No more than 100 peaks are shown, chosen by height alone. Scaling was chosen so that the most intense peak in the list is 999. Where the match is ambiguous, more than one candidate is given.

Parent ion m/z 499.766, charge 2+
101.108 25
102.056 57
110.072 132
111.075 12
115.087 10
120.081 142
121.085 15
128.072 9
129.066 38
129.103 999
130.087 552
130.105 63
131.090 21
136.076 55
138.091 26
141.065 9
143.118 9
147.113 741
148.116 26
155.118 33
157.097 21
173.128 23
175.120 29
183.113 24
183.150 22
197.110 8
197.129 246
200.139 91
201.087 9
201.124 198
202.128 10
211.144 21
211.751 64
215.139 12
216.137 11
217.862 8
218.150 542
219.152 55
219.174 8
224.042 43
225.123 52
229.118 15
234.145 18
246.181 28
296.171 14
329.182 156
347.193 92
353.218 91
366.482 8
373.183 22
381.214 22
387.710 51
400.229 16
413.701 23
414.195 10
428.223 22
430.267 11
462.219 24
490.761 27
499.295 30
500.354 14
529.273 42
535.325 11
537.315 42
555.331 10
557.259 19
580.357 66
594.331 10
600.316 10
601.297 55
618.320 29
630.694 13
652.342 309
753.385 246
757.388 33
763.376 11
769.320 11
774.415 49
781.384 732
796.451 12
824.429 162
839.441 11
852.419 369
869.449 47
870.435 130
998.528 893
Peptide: [Gln->pyro-Glu]-QIGVRDEAK
Probability: 0.99
Modifications: cyclisation to pyroglutamate on the N-terminus
Molecular formula: C42H71N13O15
Calculated mass: 997.5193 Da
Intensity explained: 84%
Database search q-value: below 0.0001
Protein: Stage 0 sporulation protein YaaT (yaaT, P37541)
Location: 145-153
Protein's organism: Bacillus subtilis
Observed mass: 997.517 Da
Interpreted peaks: 147.11 y1, 218.15 y2, 347.19 y3, 462.22 y4, 618.32 y5, 774.42 y7, 387.71 y7++, 225.12 b2, 381.21 b4, 537.32 b5, 652.34 b6, 781.38 b7, 852.42 b8, 129.10 y1-H2O, 130.09 y1-NH3, 200.14 y2-H2O, 201.12 y2-NH3, 329.18 y3-H2O, 600.32 y5-H2O, 601.30 y5-NH3, 757.39 y7-NH3, 763.38 b7-H2O, 197.13 a2, 353.22 a4, 753.39 a7, 824.43 a8, 490.76 prec-H2O++, 998.53 prec, 157.10 internal GV, 201.09 internal EA, 428.22 internal GVRD, 101.11 Imm-K, 102.06 Imm-E, 130.11 y1-H2O iso1, 131.09 y1-NH3 iso1, 148.12 y1 iso1, 202.13 y2-NH3 iso1, 219.15 y2 iso1

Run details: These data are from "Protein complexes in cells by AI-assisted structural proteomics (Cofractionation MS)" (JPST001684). The sample was taken from Bacillus subtilis subsp. subtilis str. 168. Experimental condition: strain: 168. The protease here was trypsin. Spectra were acquired on Q Exactive.